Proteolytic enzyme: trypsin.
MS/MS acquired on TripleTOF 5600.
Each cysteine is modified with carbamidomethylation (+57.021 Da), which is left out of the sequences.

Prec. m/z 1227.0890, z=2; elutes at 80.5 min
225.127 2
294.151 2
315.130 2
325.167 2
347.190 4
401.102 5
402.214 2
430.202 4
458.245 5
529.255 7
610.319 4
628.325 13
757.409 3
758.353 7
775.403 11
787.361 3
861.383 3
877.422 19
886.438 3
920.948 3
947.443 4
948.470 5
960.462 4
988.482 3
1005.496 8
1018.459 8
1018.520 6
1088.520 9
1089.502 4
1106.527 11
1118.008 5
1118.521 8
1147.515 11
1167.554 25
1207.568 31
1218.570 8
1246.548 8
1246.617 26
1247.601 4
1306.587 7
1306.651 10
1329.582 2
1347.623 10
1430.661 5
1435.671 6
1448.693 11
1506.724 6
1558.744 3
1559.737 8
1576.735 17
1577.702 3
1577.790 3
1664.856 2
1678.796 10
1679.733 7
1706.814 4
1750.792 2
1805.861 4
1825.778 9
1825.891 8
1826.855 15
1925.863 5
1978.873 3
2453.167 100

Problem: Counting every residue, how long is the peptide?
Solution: The peptide is 24 residues long.

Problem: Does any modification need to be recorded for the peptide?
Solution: No, there is none to report.

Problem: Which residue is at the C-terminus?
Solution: T = threonine.

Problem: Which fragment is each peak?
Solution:
347.190  y3+
877.422  y8+
948.470  y9+
1005.496  y10+
1106.527  y11+
1207.568  y12+
1306.651  y13+
1435.671  y14+
1506.724  y15+
1678.796  y17+
529.255  b5+
628.325  b6+
775.403  b7+
947.443  b9+
1018.459  b10+
1147.515  b11+
1246.617  b12+
1347.623  b13+
1448.693  b14+
1576.735  b16+
1750.792  b18+
1088.520  y11-H2O+
1089.502  y11-NH3+
610.319  b6-H2O+
758.353  b7-NH3+
1430.661  b14-H2O+
1558.744  b16-H2O+
1559.737  b16-NH3+
1218.570  precursor-NH3++
2453.167  precursor+

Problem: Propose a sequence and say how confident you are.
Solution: ATEQVVFGDAEVTTGASSDLQQVT (confidence 0.99)

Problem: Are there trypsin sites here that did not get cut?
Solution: None.

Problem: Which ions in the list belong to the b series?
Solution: b5, b6, b7, b9, b10, b11, b12, b13, b14, b16 and b18.

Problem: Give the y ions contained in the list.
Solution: y3, y8, y9, y10, y11, y12, y13, y14, y15 and y17.